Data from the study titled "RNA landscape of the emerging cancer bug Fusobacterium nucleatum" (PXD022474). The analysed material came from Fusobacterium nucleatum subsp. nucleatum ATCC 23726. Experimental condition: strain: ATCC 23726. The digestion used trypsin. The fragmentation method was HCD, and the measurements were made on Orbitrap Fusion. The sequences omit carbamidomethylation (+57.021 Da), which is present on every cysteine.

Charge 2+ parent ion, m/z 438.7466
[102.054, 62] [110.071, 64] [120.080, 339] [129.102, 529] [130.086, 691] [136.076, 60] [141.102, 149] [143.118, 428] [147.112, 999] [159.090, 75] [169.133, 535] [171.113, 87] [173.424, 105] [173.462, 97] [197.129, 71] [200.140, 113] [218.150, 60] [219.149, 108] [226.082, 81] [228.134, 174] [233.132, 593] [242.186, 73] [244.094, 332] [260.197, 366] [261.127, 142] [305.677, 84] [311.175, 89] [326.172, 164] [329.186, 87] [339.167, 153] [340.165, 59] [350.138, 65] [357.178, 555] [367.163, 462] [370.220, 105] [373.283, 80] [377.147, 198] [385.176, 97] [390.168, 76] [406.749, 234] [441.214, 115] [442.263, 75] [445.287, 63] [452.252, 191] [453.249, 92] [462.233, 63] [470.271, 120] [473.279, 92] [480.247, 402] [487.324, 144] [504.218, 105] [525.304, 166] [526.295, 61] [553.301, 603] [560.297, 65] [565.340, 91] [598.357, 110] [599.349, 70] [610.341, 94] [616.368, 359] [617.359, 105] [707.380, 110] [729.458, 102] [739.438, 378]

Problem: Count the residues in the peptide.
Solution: It has 7 residues.

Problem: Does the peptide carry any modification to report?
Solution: Yes, it bears oxidation on M1.

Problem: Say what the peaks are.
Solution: immonium E = 102.05, y(1)-H2O = 129.10, y(1)-NH3 = 130.09, y(1) = 147.11, b(2)-CH4SO = 197.13, a(2) = 233.13, y(2)-H2O = 242.19, y(2) = 260.20, b(2) = 261.13, b(3)-CH4SO = 326.17, LEN-H2O internal = 339.17, LEN internal = 357.18, y(3) = 373.28, b(3) = 390.17, p-CH4SO^2 = 406.75, y(4) = 487.32, b(4) = 504.22, b(5)-CH4SO = 553.30, y(5)-H2O = 598.36, y(5)-NH3 = 599.35, y(5) = 616.37, y(6) = 729.46

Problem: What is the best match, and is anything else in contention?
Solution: M[Oxidation]LENLIK
ID confidence: 99%

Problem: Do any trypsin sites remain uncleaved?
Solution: No, none.

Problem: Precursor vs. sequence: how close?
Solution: Against the calculated m/z of 438.7466, the error is 0.0 ppm.

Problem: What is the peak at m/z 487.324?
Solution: Identity of m/z 487.324: y(4) - the last 4 residues (NLIK), charge 1+.

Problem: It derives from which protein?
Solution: Galactokinase (galK, Q8RHD0), residues 1 to 7.